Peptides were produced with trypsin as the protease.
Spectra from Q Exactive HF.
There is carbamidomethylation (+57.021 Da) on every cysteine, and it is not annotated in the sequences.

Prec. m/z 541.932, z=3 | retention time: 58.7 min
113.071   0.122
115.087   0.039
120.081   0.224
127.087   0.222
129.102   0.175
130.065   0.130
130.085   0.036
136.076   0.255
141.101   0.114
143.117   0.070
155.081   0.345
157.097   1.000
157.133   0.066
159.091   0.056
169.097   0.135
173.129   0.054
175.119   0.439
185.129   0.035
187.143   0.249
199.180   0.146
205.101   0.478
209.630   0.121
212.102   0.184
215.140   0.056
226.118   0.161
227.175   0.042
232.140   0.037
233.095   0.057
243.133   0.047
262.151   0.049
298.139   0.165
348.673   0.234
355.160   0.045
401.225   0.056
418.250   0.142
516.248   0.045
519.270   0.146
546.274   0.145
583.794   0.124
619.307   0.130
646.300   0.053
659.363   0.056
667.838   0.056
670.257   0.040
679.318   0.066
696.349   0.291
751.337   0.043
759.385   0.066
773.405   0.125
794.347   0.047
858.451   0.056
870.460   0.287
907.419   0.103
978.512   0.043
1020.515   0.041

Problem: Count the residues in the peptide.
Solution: A total of 14 residues.

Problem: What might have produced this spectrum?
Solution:
#1 TMGPAELLDYDRSR (0.99)

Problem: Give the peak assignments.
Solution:
  205.101 a2
  175.119 y1
  696.349 y5
  136.076 Imm-Y
  348.673 y5++
  298.139 int(PAE)
  226.118 int(GPA)
  519.270 y8++
  418.250 y3
  619.307 y10++
  583.794 y9++
  209.630 y3++
  907.419 y7-NH3
  679.318 y5-NH3
  233.095 b2
  667.838 y11++
  401.225 y3-NH3
  262.151 y2
  794.347 y6-NH3
  516.248 y4-NH3
  355.160 int(GPAE)
  1020.515 y8-NH3

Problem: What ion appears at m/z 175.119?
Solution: The peak at m/z 175.119 comes from y1, that is, the last residue (R), charge 1+.

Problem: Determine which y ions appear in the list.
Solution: y1, y2, y3, y5, y8, y9, y10 and y11.